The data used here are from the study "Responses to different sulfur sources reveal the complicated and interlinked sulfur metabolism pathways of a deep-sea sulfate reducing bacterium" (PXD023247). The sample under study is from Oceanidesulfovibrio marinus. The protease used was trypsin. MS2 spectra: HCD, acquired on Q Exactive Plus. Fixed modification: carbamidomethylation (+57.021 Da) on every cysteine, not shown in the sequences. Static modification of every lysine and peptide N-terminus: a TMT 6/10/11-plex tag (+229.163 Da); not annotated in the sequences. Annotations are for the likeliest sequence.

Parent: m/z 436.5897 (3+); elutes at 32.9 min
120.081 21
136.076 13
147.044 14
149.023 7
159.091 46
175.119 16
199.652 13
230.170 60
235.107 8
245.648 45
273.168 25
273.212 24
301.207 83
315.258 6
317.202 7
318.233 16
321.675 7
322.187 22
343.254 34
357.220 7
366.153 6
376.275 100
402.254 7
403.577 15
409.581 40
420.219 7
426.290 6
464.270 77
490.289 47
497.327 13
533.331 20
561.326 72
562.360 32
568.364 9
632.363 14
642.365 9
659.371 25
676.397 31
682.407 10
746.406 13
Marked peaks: 376.275 = y1 +K, 676.397 = y3 +NW, 343.254 = b1 +L, 490.289 = b2 +M[Oxidation], 561.326 = b3 +A, 632.363 = b4 +A, 746.406 = b5 +N, 273.168 = y2-NH3++, 659.371 = y3-NH3, 426.290 = b2-CH4SO, 497.327 = b3-CH4SO, 568.364 = b4-CH4SO, 682.407 = b5-CH4SO, 315.258 = a1, 533.331 = a3, 159.091 = immonium W, 230.170 = whole tag
What it could be:
1. LM[Oxidation]AANWK (99%)
Theoretical neutral mass: 1306.7473 Da
Explained intensity: 52%
Bond coverage: 6 of 6
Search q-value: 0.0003
Source protein: Triosephosphate isomerase (tpiA, A0ABX6NBZ8)
Location: 4-10
Protein's organism: Oceanidesulfovibrio marinus
Measured neutral mass: 1306.747 Da
Residues the ladder does not order: none